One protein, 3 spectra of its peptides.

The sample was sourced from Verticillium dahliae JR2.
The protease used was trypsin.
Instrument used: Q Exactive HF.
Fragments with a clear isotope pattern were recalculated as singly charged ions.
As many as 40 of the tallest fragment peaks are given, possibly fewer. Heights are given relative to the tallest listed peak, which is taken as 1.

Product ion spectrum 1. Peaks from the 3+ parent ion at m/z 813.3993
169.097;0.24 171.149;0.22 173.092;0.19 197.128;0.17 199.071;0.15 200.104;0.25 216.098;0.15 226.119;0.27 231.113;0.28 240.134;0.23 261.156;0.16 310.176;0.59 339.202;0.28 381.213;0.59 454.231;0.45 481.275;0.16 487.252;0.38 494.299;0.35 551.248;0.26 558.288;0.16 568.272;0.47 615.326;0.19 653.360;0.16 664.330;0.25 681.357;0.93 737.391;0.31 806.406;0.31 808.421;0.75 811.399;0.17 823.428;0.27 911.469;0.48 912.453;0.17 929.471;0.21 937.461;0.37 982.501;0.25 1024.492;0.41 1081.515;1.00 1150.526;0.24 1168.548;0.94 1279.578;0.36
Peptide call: AAPAGLDNIFTAQSGSEANELAYK
Probability: 0.99
Ions assigned: 169.097 [int(AP)] | 173.092 [int(TA)] | 200.104 [int(AQ)] | 216.098 [int(QS)] | 226.119 [int(PAG)] | 240.134 [b3] | 310.176 [y2] | 339.202 [int(PAGL)] | 381.213 [y3] | 454.231 [int(PAGLD)] | 481.275 [b6] | 494.299 [y4] | 568.272 [int(PAGLDN)] | 806.406 [b9-17] | 808.421 [y7] | 823.428 [b9] | 937.461 [y8] | 1024.492 [y9] | 1081.515 [y10] | 1150.526 [y11-18] | 1168.548 [y11] | 1279.578 [y12-17]

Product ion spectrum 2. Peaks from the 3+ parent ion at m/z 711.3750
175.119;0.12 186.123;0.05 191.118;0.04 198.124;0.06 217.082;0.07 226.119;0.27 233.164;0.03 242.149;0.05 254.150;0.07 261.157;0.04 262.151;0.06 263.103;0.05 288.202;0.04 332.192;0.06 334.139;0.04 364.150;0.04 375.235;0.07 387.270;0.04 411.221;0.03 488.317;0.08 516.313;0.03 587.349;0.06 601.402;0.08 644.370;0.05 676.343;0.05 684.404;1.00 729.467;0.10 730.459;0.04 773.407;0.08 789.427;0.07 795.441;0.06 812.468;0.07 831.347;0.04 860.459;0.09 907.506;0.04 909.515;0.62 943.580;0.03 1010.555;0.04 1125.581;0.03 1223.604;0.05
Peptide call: GKGQGTFIAFDTPQPAELVR
Probability: 0.99
Ions assigned: 175.119 [y1] | 186.123 [b2] | 217.082 [int(DT)] | 226.119 [b3-17] | 233.164 [int(FI-28)] | 261.157 [int(FI)] | 263.103 [int(FD)] | 334.139 [int(AFD)] | 364.150 [int(FDT)] | 387.270 [y3] | 411.221 [int(PAEL)] | 516.313 [y4] | 587.349 [y5] | 676.343 [b7] | 684.404 [y6] | 789.427 [b8] | 795.441 [y7-17] | 812.468 [y7] | 860.459 [b9] | 909.515 [y8] | 1010.555 [y9] | 1125.581 [y10] | 1223.604 [b12]

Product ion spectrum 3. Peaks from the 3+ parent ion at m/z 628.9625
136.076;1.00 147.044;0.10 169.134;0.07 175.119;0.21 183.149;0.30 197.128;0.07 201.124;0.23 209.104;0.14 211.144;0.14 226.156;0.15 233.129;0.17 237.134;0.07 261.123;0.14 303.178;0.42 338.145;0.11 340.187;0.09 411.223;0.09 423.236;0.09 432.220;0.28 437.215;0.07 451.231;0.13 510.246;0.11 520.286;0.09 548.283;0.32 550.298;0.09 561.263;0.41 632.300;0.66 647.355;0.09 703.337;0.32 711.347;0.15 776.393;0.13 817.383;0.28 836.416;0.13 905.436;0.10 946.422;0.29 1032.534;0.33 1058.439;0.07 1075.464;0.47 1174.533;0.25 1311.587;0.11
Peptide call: YPLEAHVEENAAEEQR
Probability: 0.99
Ions assigned: 136.076 [immonium Y] | 175.119 [y1] | 183.149 [int(PL-28)] | 209.104 [int(AH)] | 211.144 [int(PL)] | 233.129 [a2] | 237.134 [int(HV)] | 261.123 [b2] | 303.178 [y2] | 338.145 [int(EAH)] | 340.187 [int(PLE)] | 411.223 [int(PLEA)] | 432.220 [y3] | 437.215 [int(EAHV)] | 451.231 [int(LEAH)] | 548.283 [int(PLEAH)] | 561.263 [y4] | 632.300 [y5] | 647.355 [int(PLEAHV)] | 703.337 [y6] | 711.347 [b6] | 817.383 [y7] | 946.422 [y8] | 1058.439 [y9-17] | 1075.464 [y9] | 1174.533 [y10] | 1311.587 [y11]

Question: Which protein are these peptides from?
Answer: 4-aminobutyrate aminotransferase (BJF96_g9582, A0A2J8CPC2).

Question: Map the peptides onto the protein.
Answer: AAPAGLDNIFTAQSGSEANELAYK (113-136), YPLEAHVEENAAEEQR (217-232), GKGQGTFIAFDTPQPAELVR (397-416).

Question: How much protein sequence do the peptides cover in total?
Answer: 13% coverage, from 60 of 460 residues.